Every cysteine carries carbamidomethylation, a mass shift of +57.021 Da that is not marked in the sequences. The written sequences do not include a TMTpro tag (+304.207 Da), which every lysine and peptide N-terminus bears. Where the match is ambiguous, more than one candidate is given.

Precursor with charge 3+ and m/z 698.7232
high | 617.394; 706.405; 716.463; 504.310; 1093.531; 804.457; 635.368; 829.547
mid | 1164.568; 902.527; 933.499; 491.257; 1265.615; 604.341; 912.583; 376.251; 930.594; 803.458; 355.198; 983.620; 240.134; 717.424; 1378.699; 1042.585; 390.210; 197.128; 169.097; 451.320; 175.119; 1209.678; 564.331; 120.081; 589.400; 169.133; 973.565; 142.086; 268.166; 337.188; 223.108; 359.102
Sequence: AQLVLTACESLLTSQR, probability 99%
Formula: C83[13C]7H157N23[15N]2O29S
Matched intensity: 66%
Bond coverage: 14 of 15
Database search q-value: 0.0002
Measured neutral mass: 2093.148 Da
Peak annotations: 175.119 y1; 390.210 y3; 491.257 y4; 604.341 y5; 717.424 y6; 804.457 y7; 933.499 y8; 1093.531 y9; 1164.568 y10; 1265.615 y11; 1378.699 y12; 376.251 b1; 504.310 b2; 617.394 b3; 716.463 b4; 829.547 b5; 930.594 b6; 912.583 b6-H2O; 983.620 b7-H2O; 589.400 a3

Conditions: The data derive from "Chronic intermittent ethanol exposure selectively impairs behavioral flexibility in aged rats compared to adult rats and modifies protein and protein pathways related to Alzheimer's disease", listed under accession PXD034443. Sample organism: Rattus norvegicus. The peptides come from proteins digested with trypsin. The peptides were measured on Q Exactive HF.